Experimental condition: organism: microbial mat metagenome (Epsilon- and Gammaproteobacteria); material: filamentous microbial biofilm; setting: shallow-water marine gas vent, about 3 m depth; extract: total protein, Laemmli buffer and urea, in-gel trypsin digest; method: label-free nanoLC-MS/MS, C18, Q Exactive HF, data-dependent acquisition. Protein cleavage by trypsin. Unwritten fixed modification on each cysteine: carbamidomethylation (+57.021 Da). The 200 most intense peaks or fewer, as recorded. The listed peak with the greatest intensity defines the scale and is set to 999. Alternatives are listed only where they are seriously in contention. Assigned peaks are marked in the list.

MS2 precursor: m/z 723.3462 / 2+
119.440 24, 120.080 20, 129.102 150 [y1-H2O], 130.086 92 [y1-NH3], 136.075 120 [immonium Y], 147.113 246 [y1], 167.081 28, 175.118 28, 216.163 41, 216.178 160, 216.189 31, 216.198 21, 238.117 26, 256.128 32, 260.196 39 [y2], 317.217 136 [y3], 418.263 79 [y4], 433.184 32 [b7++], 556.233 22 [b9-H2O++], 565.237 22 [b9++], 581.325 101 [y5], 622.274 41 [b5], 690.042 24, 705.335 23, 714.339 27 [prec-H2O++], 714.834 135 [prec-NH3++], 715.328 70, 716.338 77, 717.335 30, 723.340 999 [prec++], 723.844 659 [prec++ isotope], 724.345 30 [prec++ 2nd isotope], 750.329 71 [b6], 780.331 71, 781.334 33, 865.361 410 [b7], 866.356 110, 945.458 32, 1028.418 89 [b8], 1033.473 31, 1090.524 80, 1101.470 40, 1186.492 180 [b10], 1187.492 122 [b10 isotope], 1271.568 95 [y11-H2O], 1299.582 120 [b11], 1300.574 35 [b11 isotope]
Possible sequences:
* RACYAQDYTGLK - very high
Formula: C62H96N18O20S | Precursor mass error: +0.7 ppm | Bond coverage: 7 of 11 | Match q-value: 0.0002 | Residues the ladder does not order: R1-A5